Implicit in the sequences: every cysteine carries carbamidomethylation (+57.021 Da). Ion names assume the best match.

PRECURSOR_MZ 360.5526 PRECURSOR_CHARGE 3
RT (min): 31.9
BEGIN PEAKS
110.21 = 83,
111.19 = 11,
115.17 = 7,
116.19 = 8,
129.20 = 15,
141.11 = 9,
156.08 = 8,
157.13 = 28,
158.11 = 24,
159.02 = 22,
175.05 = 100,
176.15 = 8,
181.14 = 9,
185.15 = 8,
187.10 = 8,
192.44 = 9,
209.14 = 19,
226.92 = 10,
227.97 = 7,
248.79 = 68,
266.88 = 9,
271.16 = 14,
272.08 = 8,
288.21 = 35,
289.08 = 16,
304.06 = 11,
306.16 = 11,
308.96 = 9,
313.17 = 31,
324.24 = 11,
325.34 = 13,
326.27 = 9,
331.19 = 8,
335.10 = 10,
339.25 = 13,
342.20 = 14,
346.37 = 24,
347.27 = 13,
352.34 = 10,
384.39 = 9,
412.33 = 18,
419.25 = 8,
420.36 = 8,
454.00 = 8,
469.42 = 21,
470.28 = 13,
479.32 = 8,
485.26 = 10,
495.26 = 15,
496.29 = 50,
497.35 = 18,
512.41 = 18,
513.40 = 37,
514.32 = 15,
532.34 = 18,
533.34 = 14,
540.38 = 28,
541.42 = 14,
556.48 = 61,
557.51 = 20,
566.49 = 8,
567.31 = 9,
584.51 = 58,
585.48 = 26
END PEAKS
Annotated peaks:
110.21 → immonium H
175.05 → y1+
479.32 → y4-NH3+
496.29 → y4+
497.35 → y4+ M+1
513.40 → b5+
514.32 → b5+ M+1
566.49 → b6-H2O+
567.31 → y5+
584.51 → b6+
585.48 → b6+ M+1
Peptide candidates:
1) RTAAIALAHR (85%)
Formula: C46H82N18O12
Matched intensity: 33%
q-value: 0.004
Source protein: Integrase family protein (TK0001_3222, A0A2N9AR45)
Position in protein: 88-97

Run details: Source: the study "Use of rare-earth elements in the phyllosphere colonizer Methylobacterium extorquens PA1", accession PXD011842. Organism(s): Methylorubrum extorquens PA1. Conditions of this sample: strain: PA1; material: bacterial cells. The protein sample was treated with trypsin for digestion. Instrument used: Orbitrap Fusion. Fragmentation used: HCD. Expect fragment mass errors of up to 0.5 m/z.